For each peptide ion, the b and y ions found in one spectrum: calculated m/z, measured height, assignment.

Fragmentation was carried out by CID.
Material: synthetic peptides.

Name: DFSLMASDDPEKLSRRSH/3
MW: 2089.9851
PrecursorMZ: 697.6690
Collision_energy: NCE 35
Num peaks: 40
200.109 2 y3(2+)
243.109 12 y2
263.103 47 b2
278.159 6 y4(2+)
350.135 59 b3
378.217 4 y6(2+)
399.210 12 y3
442.265 38 y7(2+)
463.219 35 b4
555.311 455 y4
555.312 455 y9(2+)
594.259 54 b5
612.826 185 y10(2+)
642.343 30 y5
665.296 125 b6
668.790 60 b12(2+)
670.339 150 y11(2+)
713.855 339 y12(2+)
725.332 35 b13(2+)
749.374 870 y13(2+)
752.328 19 b7
755.427 14 y6
814.894 999 y14(2+)
846.898 60 b15(2+)
867.355 24 b8
871.436 250 y15(2+)
883.522 12 y7
914.952 423 y16(2+)
968.465 24 b17(2+)
982.382 18 b9
988.486 7 y17(2+)
1012.565 6 y8
1079.435 6 b10
1109.617 8 y9
1208.478 3 b11
1224.644 2 y10
1336.573 1 b12
1339.671 1 y11
1449.657 1 b13
1692.790 1 b15

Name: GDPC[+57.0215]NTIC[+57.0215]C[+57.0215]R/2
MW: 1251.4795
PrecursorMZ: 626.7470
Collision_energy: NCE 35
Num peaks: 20
175.119 1 y1
270.108 1 b3
335.150 15 y2
355.160 4 y5(2+)
412.181 2 y6(2+)
430.139 19 b4
492.196 2 y7(2+)
495.180 89 y3
540.723 999 y8(2+)
544.182 20 b5
598.236 11 y9(2+)
608.264 80 y4
645.230 21 b6
709.312 31 y5
758.314 62 b7
823.355 34 y6
918.344 9 b8
983.386 11 y7
1078.375 12 b9
1080.438 9 y8

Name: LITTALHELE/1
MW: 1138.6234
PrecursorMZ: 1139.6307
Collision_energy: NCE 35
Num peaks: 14
328.223 1 b3
390.187 2 y3
429.271 2 b4
500.308 28 b5
527.246 188 y4
613.392 40 b6
640.330 69 y5
711.367 39 y6
750.451 280 b7
812.415 48 y7
879.493 999 b8
913.463 97 y8
992.578 930 b9
1026.547 6 y9

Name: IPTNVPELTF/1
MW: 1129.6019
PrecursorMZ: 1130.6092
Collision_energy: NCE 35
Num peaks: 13
380.218 16 y3
426.235 76 b4
509.261 26 y4
525.303 833 b5
606.313 999 y5
622.356 24 b6
705.382 139 y6
751.398 328 b7
819.425 63 y7
864.483 576 b8
920.472 37 y8
965.530 322 b9
1017.525 168 y9